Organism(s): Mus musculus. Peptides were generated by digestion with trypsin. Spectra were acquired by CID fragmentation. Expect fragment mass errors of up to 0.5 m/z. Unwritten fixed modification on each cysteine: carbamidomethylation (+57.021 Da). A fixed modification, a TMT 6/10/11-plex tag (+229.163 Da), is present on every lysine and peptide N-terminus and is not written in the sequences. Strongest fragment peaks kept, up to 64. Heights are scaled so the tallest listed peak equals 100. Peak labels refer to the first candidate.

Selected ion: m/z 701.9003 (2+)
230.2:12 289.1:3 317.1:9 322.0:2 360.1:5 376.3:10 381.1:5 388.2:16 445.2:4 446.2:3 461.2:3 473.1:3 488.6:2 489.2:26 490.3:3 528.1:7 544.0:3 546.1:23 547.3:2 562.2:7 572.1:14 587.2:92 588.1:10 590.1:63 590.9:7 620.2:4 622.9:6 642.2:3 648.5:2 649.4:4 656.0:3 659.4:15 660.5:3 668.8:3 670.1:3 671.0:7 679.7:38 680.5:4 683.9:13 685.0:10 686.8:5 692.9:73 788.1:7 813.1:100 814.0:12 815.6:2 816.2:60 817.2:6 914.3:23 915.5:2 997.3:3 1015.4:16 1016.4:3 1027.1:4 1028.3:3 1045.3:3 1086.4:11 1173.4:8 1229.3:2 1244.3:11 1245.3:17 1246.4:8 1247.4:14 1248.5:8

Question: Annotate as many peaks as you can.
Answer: 376.3 y1, 587.2 y3, 813.1 y5, 914.3 y6, 1015.4 y7, 1086.4 y8, 317.1 b1, 388.2 b2, 489.2 b3, 590.1 b4, 816.2 b6, 473.1 y2-NH3, 997.3 y7-H2O, 572.1 b4-H2O, 289.1 a1, 360.1 a2, 461.2 a3, 562.2 a4, 692.9 precursor-H2O++, 588.1 y3 isotope, 590.9 b4 isotope, 814.0 y5 isotope, 817.2 b6 isotope, 915.5 y6 isotope, 1016.4 y7 isotope

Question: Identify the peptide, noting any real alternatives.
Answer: SATTPEPNK (secure, 99%)

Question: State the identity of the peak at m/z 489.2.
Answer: The peak at m/z 489.2 belongs to b3, i.e. the first 3 residues (SAT), charge 1+.

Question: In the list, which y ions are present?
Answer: y1, y3, y5, y6, y7 and y8.

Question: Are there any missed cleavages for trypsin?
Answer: No.

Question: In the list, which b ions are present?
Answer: b1, b2, b3, b4 and b6.